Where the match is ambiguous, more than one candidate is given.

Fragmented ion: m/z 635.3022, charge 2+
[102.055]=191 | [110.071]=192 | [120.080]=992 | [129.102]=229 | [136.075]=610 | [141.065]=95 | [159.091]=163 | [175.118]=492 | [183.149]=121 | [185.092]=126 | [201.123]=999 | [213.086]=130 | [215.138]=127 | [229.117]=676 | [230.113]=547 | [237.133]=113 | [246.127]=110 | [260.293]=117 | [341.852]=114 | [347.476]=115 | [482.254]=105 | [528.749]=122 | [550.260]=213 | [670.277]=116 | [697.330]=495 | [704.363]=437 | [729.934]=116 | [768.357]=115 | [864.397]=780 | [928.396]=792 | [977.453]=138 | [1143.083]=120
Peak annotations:
| m/z | ion |
|---|---|
| 175.12 | y1 |
| 550.26 | y4 |
| 697.33 | y5 |
| 768.36 | y6 |
| 928.40 | y7 |
| 229.12 | b2 |
| 864.40 | y7-64 |
| 201.12 | a2 |
| 120.08 | immonium F |
Putative IDs:
- DLIC[Carbamidomethyl]AFLM[Oxidation]DR | almost certain, 99%
Mods: carbamidomethylation on C4 and oxidation on M8; Molecular formula: C54H88N14O17S2; Precursor error: +0.4 ppm; Share of listed intensity explained: 57%; Backbone bonds with an ion: 6 of 9; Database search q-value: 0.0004; Protein: non-specific serine/threonine protein kinase (MEDL_58966, A0A8S3UKW2); Organism: Mytilus edulis

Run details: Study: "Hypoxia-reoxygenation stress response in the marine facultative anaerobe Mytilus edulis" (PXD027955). Sample species: Mytilus edulis. Sample details: material: digestive gland mitochondria; extract: phosphoprotein enrichment; treatment: normoxic control. The sample was digested using trypsin. The spectra were recorded on Q Exactive.